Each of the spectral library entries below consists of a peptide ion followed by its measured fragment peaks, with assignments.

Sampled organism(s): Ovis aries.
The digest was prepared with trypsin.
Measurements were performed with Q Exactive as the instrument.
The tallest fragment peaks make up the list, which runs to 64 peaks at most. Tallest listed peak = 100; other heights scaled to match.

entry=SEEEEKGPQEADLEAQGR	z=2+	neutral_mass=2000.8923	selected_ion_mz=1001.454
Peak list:
mz 138.055 abund 8 / mz 147.113 abund 2 / mz 158.092 abund 1 [y1-17] / mz 163.061 abund 1 / mz 168.066 abund 5
mz 175.119 abund 11 [y1] / mz 204.087 abund 6 / mz 217.082 abund 10 [b2] / mz 231.097 abund 2 [int. EE-28] / mz 232.140 abund 9 [y2]
mz 240.134 abund 10 [int. EK-18] / mz 241.083 abund 5 [int. EE-18] / mz 249.160 abund 1 / mz 258.146 abund 2 [int. EK] / mz 259.093 abund 7 [int. EE]
mz 315.168 abund 3 [int. EKG] / mz 328.117 abund 2 [b3-18] / mz 332.192 abund 7 / mz 346.123 abund 12 [b3] / mz 369.176 abund 2
mz 370.126 abund 2 / mz 415.225 abund 1 / mz 431.240 abund 7 [y4] / mz 457.158 abund 2 [b4-18] / mz 459.199 abund 1
mz 475.169 abund 7 [b4] / mz 496.198 abund 1 / mz 524.150 abund 1 / mz 546.288 abund 3 / mz 558.279 abund 2
mz 560.278 abund 3 [y5] / mz 572.299 abund 2 / mz 604.218 abund 2 [b5] / mz 671.345 abund 2 / mz 673.366 abund 26 [y6]
mz 675.333 abund 2 / mz 776.382 abund 6 / mz 788.387 abund 4 [y7] / mz 789.336 abund 8 [b7] / mz 790.322 abund 2
mz 828.903 abund 2 [y15^2] / mz 846.194 abund 2 / mz 846.333 abund 12 / mz 859.429 abund 11 [y8] / mz 942.417 abund 3
mz 945.409 abund 3 / mz 957.516 abund 3 / mz 958.425 abund 3 / mz 980.453 abund 3 / mz 983.499 abund 4
mz 984.511 abund 4 / mz 985.503 abund 3 / mz 988.482 abund 4 [y9] / mz 991.987 abund 2 / mz 992.472 abund 10
mz 992.956 abund 4 [precursor-17^2] / mz 1045.564 abund 3 / mz 1099.501 abund 3 [y10-17] / mz 1213.577 abund 45 [y11] / mz 1253.598 abund 3 [y12-17]
mz 1270.602 abund 100 [y12] / mz 1273.642 abund 2 / mz 1398.708 abund 31 [y13] / mz 1399.692 abund 4
$$$$
Probability: 99%

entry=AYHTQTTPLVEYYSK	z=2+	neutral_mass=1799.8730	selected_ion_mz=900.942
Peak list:
mz 126.055 abund 16 / mz 129.102 abund 68 [y1-18] / mz 130.086 abund 14 [y1-17] / mz 136.075 abund 100 [immonium Y] / mz 138.055 abund 18
mz 147.113 abund 35 [y1] / mz 169.097 abund 14 / mz 170.721 abund 13 / mz 175.119 abund 83 / mz 201.122 abund 20 [int. VE-28]
mz 207.113 abund 61 [a2] / mz 216.099 abund 18 / mz 229.119 abund 23 [int. VE] / mz 234.144 abund 64 [y2] / mz 235.108 abund 80 [b2]
mz 254.148 abund 16 / mz 354.154 abund 35 [b3-18] / mz 364.149 abund 17 / mz 372.167 abund 78 [b3] / mz 397.207 abund 20 [y3]
mz 414.192 abund 21 / mz 437.824 abund 19 / mz 560.275 abund 32 [y4] / mz 571.291 abund 22 / mz 689.318 abund 25 [y5]
mz 882.433 abund 23 / mz 884.448 abund 22 [y7-17] / mz 1103.483 abund 25 / mz 1772.975 abund 34
$$$$
Probability: 99%

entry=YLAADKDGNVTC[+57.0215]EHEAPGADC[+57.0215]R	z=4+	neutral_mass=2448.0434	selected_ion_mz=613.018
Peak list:
mz 175.119 abund 16 [y1] / mz 185.129 abund 6 [int. LA] / mz 199.181 abund 12 / mz 201.124 abund 19 [int. VT] / mz 223.108 abund 11
mz 226.119 abund 18 [int. APG] / mz 227.175 abund 5 / mz 229.118 abund 51 / mz 249.160 abund 91 [a2] / mz 267.109 abund 8 [int. EH]
mz 272.171 abund 5 / mz 277.155 abund 18 [b2] / mz 335.150 abund 88 [y2] / mz 341.145 abund 12 [int. PGAD] / mz 342.202 abund 16
mz 365.193 abund 5 / mz 474.243 abund 18 / mz 487.250 abund 10 / mz 501.230 abund 6 / mz 578.234 abund 12 [y5]
mz 589.271 abund 6 / mz 596.302 abund 5 / mz 597.294 abund 6 / mz 603.774 abund 5 / mz 604.285 abund 7
mz 615.293 abund 5 / mz 616.307 abund 16 / mz 651.254 abund 5 [y11^2] / mz 675.288 abund 100 [y6] / mz 703.311 abund 25
mz 715.383 abund 11 / mz 728.280 abund 8 / mz 732.357 abund 6 / mz 736.348 abund 5 / mz 746.326 abund 57 [y7]
mz 757.318 abund 7 / mz 774.349 abund 78 / mz 777.391 abund 8 / mz 807.351 abund 9 / mz 835.349 abund 18
mz 862.441 abund 15 / mz 874.445 abund 21 / mz 875.363 abund 36 [y8] / mz 887.434 abund 59 / mz 927.362 abund 5
mz 934.418 abund 6 / mz 974.484 abund 5 / mz 987.379 abund 5 / mz 997.574 abund 8 / mz 999.492 abund 7
mz 1000.521 abund 40 / mz 1012.422 abund 29 [y9] / mz 1014.418 abund 7 / mz 1042.387 abund 8 / mz 1113.422 abund 5
mz 1141.471 abund 10 [y10] / mz 1270.545 abund 8 / mz 1298.538 abund 10 / mz 1355.568 abund 7 / mz 1402.548 abund 26 [y12]
mz 1427.579 abund 13 / mz 1672.674 abund 20 [y15] / mz 1787.712 abund 28 [y16] / mz 2172.899 abund 12 [y20]
$$$$
Probability: 99%

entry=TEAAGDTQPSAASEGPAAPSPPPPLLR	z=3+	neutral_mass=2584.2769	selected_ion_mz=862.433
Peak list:
mz 185.092 abund 2 [int. PS] / mz 201.087 abund 3 [int. EA] / mz 226.119 abund 6 [int. QP] / mz 230.114 abund 2 [int. TQ] / mz 231.097 abund 4 [b2]
mz 240.134 abund 2 [int. PAA] / mz 243.146 abund 2 / mz 256.129 abund 2 [int. PSA] / mz 274.101 abund 2 [int. GDT] / mz 302.134 abund 4 [b3]
mz 309.154 abund 2 [int. TQP-18] / mz 315.130 abund 2 [int. AAGD] / mz 327.166 abund 4 [int. TQP] / mz 330.144 abund 2 / mz 348.154 abund 2
mz 348.193 abund 2 / mz 361.196 abund 2 / mz 373.173 abund 2 [b4] / mz 413.180 abund 2 / mz 431.193 abund 3
mz 473.196 abund 2 / mz 495.219 abund 2 / mz 505.298 abund 2 / mz 525.230 abund 2 / mz 527.214 abund 2 [b6-18]
mz 545.218 abund 3 [b6] / mz 580.844 abund 2 / mz 584.275 abund 2 / mz 595.396 abund 11 [y5] / mz 600.261 abund 3
mz 602.307 abund 3 / mz 646.270 abund 2 [b7] / mz 692.447 abund 19 [y6] / mz 722.424 abund 4 / mz 750.342 abund 2
mz 756.313 abund 5 [b8-18] / mz 768.352 abund 7 / mz 772.477 abund 4 [y7-17] / mz 774.321 abund 4 [b8] / mz 789.499 abund 49 [y7]
mz 829.386 abund 2 / mz 839.388 abund 5 / mz 876.530 abund 6 [y8] / mz 935.528 abund 2 / mz 955.566 abund 3 [y9-18]
mz 973.583 abund 100 [y9] / mz 977.512 abund 2 / mz 1032.584 abund 71 / mz 1044.635 abund 2 [y10] / mz 1045.621 abund 2
mz 1100.494 abund 2 [b12] / mz 1129.490 abund 2 / mz 1160.675 abund 7 / mz 1204.584 abund 3 / mz 1205.571 abund 2
mz 1212.701 abund 3 [y12] / mz 1274.725 abund 8 / mz 1303.645 abund 2 / mz 1355.593 abund 2 [b15-18] / mz 1373.598 abund 2 [b15]
mz 1374.641 abund 2 / mz 1375.776 abund 3 / mz 1376.762 abund 2 / mz 1705.903 abund 6
$$$$
Probability: 99%